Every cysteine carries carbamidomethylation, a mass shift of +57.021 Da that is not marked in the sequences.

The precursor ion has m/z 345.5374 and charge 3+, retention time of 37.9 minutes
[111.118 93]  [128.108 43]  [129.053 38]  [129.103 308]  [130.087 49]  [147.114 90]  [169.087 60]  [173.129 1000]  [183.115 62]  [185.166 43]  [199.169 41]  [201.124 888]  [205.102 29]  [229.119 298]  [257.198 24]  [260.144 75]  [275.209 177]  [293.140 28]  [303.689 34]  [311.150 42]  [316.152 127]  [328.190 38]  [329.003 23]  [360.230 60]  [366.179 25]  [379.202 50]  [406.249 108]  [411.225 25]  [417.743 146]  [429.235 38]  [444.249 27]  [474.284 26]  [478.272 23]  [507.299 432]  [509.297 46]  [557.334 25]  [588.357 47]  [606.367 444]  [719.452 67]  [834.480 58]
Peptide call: SLDLVTMKK
Confidence: 0.99
Mods: none
Molecular formula: C45H83N11O14S
Bonds covered: 8 of 8
Measured neutral mass: 1033.590 Da
Explained peaks: 173.13 = a2+; 201.12 = b2+; 606.37 = y5+; 507.30 = y4+; 129.10 = y1-H2O+; 229.12 = internal LD; 275.21 = y2+; 417.74 = y7++; 316.15 = b3+; 406.25 = y3+; 147.11 = y1+; 260.14 = internal MK; 719.45 = y6+; 183.12 = b2-H2O+; 360.23 = y6++; 834.48 = y7+; 130.09 = y1-NH3+; 588.36 = y5-H2O+; 429.24 = b4+; 328.19 = internal DLV; 303.69 = y5++; 474.28 = y8++; 411.23 = b4-H2O+; 257.20 = y2-H2O+

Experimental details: Source species: Homo sapiens. The peptides result from digestion with trypsin. Fragmented using HCD.